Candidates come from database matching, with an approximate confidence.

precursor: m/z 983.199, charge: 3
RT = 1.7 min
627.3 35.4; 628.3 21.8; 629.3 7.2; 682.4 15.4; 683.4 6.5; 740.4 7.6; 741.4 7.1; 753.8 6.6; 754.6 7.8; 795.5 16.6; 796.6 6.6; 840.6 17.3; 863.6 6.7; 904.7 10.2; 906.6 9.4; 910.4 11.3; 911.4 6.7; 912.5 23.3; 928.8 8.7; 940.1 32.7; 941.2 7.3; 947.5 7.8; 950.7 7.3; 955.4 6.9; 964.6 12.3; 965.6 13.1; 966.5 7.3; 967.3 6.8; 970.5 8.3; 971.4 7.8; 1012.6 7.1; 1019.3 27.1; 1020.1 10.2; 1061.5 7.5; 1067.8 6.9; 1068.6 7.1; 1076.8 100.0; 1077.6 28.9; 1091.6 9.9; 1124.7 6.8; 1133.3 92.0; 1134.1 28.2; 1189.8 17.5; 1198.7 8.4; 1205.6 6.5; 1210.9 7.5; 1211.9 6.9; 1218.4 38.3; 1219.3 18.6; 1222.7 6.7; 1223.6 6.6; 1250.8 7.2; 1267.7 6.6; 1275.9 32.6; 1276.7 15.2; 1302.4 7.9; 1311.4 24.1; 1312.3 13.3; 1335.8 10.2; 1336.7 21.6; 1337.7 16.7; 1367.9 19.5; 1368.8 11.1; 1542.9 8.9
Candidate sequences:
1. LVLADGLIDASAQHPQLIIDMATLTGAAK via the M+1 peak (90%)
Chemical formula: C130H220N34O41S
Monoisotopic mass: 2945.5896 Da
Explained intensity: 58%
Bonds covered: 14 of 28
Precursor neutral mass: 2946.575 Da (M+1 peak)
Stretches of unproven order: L1-V2, A10-S11, P15-I18, I19-D20, M21-K29
Interpreted peaks: [(1076.8, "y21²⁺"), (1133.3, "y22²⁺"), (1218.4, "y24²⁺"), (627.3, "y18³⁺"), (940.1, "y18²⁺"), (1275.9, "y25²⁺"), (1019.3, "y20²⁺"), (1311.4, "y26²⁺"), (912.5, "y27³⁺"), (1367.9, "y27²⁺"), (1189.8, "y23²⁺"), (840.6, "y16²⁺"), (795.5, "b8"), (682.4, "b7"), (910.4, "b9"), (904.7, "y17²⁺"), (1091.6, "y11"), (1542.9, "y15"), (928.8, "b18²⁺"), (1068.6, "b11"), (863.6, "y9"), (911.4, "b9+i"), (796.6, "b8+i"), (1267.7, "b13"), (683.4, "b7+i")]

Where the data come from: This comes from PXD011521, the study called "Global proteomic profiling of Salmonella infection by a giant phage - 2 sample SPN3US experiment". Digested with trypsin. These spectra were measured on LTQ Orbitrap Velos. Expect fragment mass errors of up to 0.5 m/z.